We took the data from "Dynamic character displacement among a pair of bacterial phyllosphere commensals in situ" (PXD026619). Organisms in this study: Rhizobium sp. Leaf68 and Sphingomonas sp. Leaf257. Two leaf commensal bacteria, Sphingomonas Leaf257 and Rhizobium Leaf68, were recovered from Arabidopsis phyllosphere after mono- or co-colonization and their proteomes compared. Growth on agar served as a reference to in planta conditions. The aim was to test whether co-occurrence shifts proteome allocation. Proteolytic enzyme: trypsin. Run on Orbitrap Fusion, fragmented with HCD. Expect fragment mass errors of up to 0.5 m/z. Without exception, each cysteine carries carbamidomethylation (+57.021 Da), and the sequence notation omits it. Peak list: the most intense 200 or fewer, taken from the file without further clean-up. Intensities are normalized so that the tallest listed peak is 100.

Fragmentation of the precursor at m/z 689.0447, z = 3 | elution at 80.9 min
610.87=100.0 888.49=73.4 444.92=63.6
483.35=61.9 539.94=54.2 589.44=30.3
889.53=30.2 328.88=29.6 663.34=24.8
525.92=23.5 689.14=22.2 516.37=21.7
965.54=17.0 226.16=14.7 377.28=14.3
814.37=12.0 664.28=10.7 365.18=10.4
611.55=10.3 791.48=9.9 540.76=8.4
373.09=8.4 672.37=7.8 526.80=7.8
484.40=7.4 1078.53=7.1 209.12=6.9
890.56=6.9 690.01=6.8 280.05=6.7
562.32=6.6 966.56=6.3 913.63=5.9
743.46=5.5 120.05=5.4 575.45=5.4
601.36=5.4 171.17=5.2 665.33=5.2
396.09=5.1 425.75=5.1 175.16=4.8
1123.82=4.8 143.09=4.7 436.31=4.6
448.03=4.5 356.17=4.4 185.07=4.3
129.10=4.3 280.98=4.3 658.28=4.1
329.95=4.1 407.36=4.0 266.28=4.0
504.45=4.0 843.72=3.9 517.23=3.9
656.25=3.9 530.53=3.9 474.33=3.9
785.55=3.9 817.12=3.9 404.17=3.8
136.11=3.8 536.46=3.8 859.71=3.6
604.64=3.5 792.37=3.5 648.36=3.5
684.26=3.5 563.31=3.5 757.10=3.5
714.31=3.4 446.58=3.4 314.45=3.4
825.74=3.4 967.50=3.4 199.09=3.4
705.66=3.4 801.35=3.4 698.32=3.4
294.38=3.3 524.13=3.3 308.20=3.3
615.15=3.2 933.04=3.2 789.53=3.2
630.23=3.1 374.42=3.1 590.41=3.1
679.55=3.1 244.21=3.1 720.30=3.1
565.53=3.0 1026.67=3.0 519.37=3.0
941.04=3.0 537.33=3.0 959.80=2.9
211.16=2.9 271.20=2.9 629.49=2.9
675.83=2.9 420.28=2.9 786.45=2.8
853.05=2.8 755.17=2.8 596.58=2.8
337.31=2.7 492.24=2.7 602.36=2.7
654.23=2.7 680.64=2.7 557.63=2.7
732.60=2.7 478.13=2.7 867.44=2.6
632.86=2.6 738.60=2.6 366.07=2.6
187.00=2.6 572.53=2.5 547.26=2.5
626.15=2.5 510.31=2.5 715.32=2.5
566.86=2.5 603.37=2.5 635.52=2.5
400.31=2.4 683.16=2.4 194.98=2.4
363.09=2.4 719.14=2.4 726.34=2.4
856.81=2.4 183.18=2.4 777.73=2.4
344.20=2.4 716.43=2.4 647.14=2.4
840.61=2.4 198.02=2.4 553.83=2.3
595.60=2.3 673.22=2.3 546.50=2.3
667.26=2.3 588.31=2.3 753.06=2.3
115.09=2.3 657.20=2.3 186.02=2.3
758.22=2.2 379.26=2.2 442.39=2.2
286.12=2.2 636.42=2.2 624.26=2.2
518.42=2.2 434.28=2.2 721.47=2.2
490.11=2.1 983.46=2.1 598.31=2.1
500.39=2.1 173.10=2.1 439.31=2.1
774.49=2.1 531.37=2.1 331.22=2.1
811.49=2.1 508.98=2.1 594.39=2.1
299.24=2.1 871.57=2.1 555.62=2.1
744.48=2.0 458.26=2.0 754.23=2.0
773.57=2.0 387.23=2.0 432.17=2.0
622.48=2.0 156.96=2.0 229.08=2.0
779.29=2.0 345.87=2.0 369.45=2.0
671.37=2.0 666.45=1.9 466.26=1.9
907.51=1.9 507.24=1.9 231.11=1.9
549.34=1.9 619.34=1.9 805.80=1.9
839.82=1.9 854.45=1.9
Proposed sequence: AHRPPPPPDLVPQFPMIR (99%)
Chemical formula: C96H149N27O22S; Mass error: +1.5 ppm; Intensity explained: 37%; Bond coverage: 11 of 17; Residues the ladder does not order: A1-H2, P8-D9, P15-I17
Identified fragments:
175.16	y1
209.12	b2
328.88	b6++
365.18	b3
366.07	b3 isotope
377.28	b7++
444.92	y7++
483.35	b9++
516.37	y4
517.23	y4 isotope
539.94	b10++
589.44	b11++
663.34	y5
664.28	y5 isotope
791.48	y6
792.37	y6 isotope
888.49	y7
965.54	b9
966.56	b9 isotope